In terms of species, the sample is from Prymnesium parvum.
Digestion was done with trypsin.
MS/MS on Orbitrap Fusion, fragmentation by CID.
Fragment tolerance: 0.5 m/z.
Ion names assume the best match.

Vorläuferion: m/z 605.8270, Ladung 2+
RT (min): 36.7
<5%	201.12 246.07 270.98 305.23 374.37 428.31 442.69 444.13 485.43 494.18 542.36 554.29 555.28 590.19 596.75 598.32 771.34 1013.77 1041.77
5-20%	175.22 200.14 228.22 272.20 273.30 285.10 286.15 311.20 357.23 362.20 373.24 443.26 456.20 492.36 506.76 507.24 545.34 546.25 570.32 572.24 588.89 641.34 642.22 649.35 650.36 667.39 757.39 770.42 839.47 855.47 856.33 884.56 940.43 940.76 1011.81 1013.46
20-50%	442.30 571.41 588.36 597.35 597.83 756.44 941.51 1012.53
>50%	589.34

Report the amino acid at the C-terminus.
Arginine, R.

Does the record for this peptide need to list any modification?
No, none.

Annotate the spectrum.
y1 175.22, y2 272.20, y3 373.24, y5 545.34, y8 2+ 442.30, y9 940.43, y11 2+ 570.32, b2 200.14, y6-NH3 641.34, b4-NH3 311.20, b7-NH3 649.35

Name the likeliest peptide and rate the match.
* AQAGPQITATPR [almost certain, 99%]

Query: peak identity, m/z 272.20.
Ion y2 is the peak at m/z 272.20: the last 2 residues (PR), charge 1+.

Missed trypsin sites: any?
There are none.